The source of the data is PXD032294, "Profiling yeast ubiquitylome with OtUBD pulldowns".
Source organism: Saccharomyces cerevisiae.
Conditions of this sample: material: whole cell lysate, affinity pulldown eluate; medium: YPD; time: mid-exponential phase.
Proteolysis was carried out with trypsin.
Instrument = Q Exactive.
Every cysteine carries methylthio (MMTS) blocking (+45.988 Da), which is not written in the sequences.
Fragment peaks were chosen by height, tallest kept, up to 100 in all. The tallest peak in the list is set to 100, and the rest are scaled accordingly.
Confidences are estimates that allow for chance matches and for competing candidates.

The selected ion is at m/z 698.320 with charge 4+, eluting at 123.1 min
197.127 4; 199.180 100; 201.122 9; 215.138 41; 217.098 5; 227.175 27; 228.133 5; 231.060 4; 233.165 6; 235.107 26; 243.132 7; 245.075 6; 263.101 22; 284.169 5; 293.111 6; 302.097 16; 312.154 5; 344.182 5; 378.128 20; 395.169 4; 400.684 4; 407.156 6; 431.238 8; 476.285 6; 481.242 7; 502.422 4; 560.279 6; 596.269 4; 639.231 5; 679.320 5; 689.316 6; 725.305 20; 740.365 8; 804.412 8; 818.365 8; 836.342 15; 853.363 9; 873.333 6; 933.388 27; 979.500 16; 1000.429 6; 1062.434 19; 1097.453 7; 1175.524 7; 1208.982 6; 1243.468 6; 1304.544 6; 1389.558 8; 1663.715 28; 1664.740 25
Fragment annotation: 197.127: internal PV, 199.180: a2+, 215.138: internal EL-CO, 227.175: b2+, 231.060: internal DD, 235.107: internal FD-CO, 243.132: internal EL, 245.075: internal DE, 263.101: internal FD, 284.169: y2+, 293.111: internal YE, 302.097: internal DEG, 378.128: internal FDD, 400.684: y6-H2O++, 431.238: y3+, 560.279: y4+, 689.316: y5+, 725.305: y11-H2O++, 818.365: y6+, 933.388: y7+, 1062.434: y8+, 1175.524: y9+, 1208.982: y20++, 1304.544: y10+, 1663.715: y13+
Best match: LIFDDEGEAHPVYELEDEEEFHK
ID confidence: 90%
Modifications: none
Formula: C125H176N28O45
Monoisotopic mass: 2789.2344 Da
Matched intensity: 70%
Bonds covered: 12 of 22
Protein: ATP-dependent RNA helicase HCA4 (HCA4, P20448)
Neutral mass: 2789.251 Da
Order not shown by the fragments: D4-H10, P11-Y13, H22-K23